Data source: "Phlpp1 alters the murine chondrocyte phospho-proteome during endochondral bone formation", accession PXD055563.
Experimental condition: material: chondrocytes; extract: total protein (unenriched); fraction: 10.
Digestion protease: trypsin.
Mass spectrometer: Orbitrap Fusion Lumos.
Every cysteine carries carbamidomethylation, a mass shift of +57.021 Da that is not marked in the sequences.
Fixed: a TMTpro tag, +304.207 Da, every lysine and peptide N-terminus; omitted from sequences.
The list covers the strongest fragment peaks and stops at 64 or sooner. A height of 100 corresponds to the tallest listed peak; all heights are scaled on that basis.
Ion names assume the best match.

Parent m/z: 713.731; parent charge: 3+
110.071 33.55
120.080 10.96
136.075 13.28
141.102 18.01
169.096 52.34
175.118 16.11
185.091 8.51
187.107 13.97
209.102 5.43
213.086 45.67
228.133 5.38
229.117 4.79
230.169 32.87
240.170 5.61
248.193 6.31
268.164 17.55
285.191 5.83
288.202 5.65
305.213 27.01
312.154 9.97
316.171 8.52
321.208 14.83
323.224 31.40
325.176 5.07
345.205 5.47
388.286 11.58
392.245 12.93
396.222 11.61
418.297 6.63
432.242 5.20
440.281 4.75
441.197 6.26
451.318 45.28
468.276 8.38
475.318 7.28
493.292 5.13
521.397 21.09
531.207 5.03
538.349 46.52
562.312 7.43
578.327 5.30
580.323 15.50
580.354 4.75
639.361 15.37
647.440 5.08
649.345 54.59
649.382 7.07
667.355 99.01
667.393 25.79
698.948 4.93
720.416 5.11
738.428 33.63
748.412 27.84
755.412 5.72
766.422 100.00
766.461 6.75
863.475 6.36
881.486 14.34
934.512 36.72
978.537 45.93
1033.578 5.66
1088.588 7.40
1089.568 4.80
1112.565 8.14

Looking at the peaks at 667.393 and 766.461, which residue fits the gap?
The gap is 99.068, which matches valine (V), residue mass 99.068.

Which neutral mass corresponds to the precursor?
2138.171 Da, the result of (m/z minus 1.00728) times 3.

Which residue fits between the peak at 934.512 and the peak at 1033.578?
Spacing 99.066 -> valine (V), residue mass 99.068.

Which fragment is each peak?
141.102  internal-PA-CO
169.096  internal-PA
185.091  internal-PD-CO
187.107  internal-SV
213.086  internal-PD
228.133  internal-VQ
229.117  internal-VE
268.164  internal-VPA
305.213  cleaved tag
312.154  internal-PDV
392.245  b1
396.222  internal-PAVQ
432.242  y5-H2O^2
441.197  internal-PDVE
451.318  y1
493.292  b2
538.349  y2
562.312  b3-H2O
580.323  b3
639.361  a4
649.345  b4-H2O
649.382  y3-H2O
667.355  b4
667.393  y3
738.428  a5
748.412  b5-H2O
766.422  b5
766.461  y4
863.475  b6
881.486  y5
934.512  b7
978.537  y6
1033.578  b8
1088.588  y7-H2O
1089.568  y7-NH3

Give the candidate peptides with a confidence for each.
  STSSVPAVQPDVESK (99%)

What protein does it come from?
Large ribosomal subunit protein uL18m (Mrpl18, Q9CQL5), residues 25 to 39.

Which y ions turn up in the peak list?
y1, y2, y3, y4, y5 and y6.

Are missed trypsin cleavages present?
None.